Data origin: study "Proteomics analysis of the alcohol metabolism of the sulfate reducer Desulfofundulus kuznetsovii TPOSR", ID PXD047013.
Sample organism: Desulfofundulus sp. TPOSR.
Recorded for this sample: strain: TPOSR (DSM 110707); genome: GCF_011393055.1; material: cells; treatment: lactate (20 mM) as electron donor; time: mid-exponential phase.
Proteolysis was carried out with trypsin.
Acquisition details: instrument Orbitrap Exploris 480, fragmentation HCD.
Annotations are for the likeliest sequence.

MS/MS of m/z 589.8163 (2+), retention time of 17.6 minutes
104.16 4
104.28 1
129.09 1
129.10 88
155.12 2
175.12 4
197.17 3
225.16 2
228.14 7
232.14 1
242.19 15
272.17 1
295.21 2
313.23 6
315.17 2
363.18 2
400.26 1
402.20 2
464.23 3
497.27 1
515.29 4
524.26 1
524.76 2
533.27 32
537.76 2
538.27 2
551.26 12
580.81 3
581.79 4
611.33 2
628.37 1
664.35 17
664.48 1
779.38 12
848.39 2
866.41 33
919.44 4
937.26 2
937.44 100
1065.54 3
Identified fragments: 175.12 y1+ +R | 232.14 y2+ +G | 363.18 y3+ +M | 464.23 y4+ +T | 551.26 y5+ +S | 664.35 y6+ +I | 779.38 y7+ +D | 866.41 y8+ +S | 937.44 y9+ +A | 1065.54 y10+ +K | 533.27 y10++ | 242.19 b2+ +LK | 313.23 b3+ +A | 400.26 b4+ +S | 515.29 b5+ +D | 628.37 b6+ +I | 848.39 y8-H2O+ | 919.44 y9-H2O+ | 524.26 y10-H2O++ | 524.76 y10-NH3++ | 225.16 b2-NH3+ | 295.21 b3-H2O+ | 497.27 b5-H2O+ | 580.81 prec-H2O++ | 402.20 internal-KASD
Proposed sequence: LKASDISTMGR
Certainty: 0.99
Chemical formula: C48H87N15O17S | Calculated mass: 1177.6125 Da | Precursor mass error: +4.7 ppm | Source protein: DNA gyrase subunit A (gyrA, A0A1M6D0Y0) | Location: 773-783